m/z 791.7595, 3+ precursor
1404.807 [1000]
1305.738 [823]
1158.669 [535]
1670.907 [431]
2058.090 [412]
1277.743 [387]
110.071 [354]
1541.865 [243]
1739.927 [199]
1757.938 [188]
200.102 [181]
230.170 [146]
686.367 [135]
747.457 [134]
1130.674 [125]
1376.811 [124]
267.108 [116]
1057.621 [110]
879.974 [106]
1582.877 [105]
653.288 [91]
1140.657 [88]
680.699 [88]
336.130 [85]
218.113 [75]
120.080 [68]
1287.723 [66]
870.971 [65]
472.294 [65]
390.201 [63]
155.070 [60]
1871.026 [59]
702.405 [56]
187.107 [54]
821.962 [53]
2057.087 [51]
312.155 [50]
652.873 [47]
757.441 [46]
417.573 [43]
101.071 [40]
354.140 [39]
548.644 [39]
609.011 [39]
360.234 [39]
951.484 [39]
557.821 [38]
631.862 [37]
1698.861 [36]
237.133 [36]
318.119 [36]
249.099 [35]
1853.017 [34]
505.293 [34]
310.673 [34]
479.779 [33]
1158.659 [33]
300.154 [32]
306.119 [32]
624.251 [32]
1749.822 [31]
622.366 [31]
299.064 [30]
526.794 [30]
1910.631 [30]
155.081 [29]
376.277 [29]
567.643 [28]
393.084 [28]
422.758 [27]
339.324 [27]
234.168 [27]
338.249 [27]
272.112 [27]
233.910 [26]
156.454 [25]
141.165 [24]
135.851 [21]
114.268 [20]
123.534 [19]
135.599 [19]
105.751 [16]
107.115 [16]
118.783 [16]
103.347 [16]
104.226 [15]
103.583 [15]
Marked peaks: 101.071 immonium Q; 110.071 immonium H; 120.080 immonium F; 200.102 y_2-H2O; 218.113 y_2; 230.170 intact tag; 237.133 VH internal; 249.099 HE-H2O internal; 267.108 HE internal; 300.154 y_3-NH3; 336.130 HES-H2O internal; 354.140 HES internal; 390.201 b_1; 422.758 b_3²⁺; 472.294 b_4²⁺; 747.457 b_2; 1057.621 b_5; 1130.674 a_6; 1140.657 b_6-H2O; 1158.669 b_6; 1277.743 a_7; 1287.723 b_7-H2O; 1305.738 b_7; 1376.811 a_8; 1404.807 b_8; 1541.865 b_9; 1670.907 b_10; 1739.927 b_11-H2O; 1757.938 b_11; 1853.017 b_12-H2O; 1871.026 b_12; 2057.087 b_14
Suggested sequence: (+229.16)-C(+57.02)K(+229.16)PVNTFVHESLADVQA (confidence 0.99)
Modified residues: a TMT 6/10/11-plex tag on the N-terminus, carbamidomethylation on C1 and a TMT 6/10/11-plex tag on K2
Elemental formula: C99[13C]8H171N25[15N]2O31S
Precursor error: +0.1 ppm
Share of listed intensity explained: 70%
Protein's organism: Bos taurus
Observed mass: 2372.257 Da
Peptide ends: one end was not made by the enzyme
Residues whose order the peaks leave open: A13-D14, Q16-A17

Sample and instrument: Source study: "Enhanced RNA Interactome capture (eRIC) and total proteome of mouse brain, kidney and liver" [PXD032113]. Source species: Mus musculus. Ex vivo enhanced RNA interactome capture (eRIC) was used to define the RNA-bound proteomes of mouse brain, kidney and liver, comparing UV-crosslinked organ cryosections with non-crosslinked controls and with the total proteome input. Experimental condition: strain: C57BL/6J; genotype: wild type. Proteins were subjected to digestion with trypsin. MS instrument: Orbitrap Fusion Lumos.